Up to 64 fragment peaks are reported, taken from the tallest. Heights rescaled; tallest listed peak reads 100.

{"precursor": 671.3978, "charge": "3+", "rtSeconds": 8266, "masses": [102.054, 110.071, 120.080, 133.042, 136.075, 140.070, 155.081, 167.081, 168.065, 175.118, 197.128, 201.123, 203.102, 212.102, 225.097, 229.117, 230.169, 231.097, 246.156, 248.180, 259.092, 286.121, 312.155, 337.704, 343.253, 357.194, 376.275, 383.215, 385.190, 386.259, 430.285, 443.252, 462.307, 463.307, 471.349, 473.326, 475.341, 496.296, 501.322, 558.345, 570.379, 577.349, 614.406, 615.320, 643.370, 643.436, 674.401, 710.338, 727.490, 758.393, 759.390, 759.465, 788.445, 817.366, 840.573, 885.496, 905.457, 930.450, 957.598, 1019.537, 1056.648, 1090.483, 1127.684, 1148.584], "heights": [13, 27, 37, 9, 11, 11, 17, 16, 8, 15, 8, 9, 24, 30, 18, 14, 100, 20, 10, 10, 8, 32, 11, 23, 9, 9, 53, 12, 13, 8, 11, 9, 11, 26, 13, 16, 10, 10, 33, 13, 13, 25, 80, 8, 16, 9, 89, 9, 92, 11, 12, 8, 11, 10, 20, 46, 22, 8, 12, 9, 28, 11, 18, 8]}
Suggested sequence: [TMT6plex]-SIALLLTDAPNPNSK[TMT6plex] [almost certain, 99%]
Modifications: a TMT 6/10/11-plex tag on the N-terminus and a TMT 6/10/11-plex tag on K15
Elemental formula: C84[13C]8H156N20[15N]2O27
Matched intensity: 54%
Cleavages seen: 12 of 14
Taxon: Felis catus
Explained peaks: internal PN 212.102 | intact tag 230.169 | y4²⁺ 337.704 | y1 376.275 | b2 430.285 | y6²⁺ 443.252 | y2 463.307 | a3 473.326 | b3 501.322 | y3 577.349 | b4 614.406 | y4 674.401 | b5 727.490 | y5 788.445 | b6 840.573 | y6 885.496 | b8 1056.648 | b9 1127.684

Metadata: The sample analysed here came from Felis catus. Experimental condition: material: kidney cortex. Protein digestion was performed with trypsin. Instrument of acquisition: Orbitrap Fusion Lumos.